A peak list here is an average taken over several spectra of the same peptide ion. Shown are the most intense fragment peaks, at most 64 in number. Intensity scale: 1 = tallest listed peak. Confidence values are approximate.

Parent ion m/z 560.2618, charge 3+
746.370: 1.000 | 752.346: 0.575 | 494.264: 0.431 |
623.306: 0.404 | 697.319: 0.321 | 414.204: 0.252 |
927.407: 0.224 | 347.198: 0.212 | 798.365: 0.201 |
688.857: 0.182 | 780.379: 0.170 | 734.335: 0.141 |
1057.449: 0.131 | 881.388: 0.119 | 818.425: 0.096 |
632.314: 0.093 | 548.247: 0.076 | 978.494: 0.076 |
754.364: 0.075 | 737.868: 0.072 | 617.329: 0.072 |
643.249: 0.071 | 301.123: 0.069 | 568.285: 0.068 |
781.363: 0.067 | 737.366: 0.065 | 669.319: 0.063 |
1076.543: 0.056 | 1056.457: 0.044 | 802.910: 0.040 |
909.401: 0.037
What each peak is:
347.20	y3 +ATR
494.26	y4 +F
623.31	y5 +E
752.35	y6 +E
881.39	y7 +E
301.12	b2 +YH
414.20	b3 +L
697.32	b6 +PGE
798.37	b7 +T
927.41	b8 +E
734.34	y6-H2O
909.40	b8-H2O
669.32	a6
643.25	internal PGETEE
Candidate sequences:
#1 YHLPGETEEEFATR (prob. 99%)
Modifications: none; Calculated mass: 1677.7635 Da; Intensity explained: 57%; Order not shown by the fragments: Y1-H2, P4-E6, A12-R14

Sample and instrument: In terms of species, the sample is from Zea mays. The fragmentation method was CID.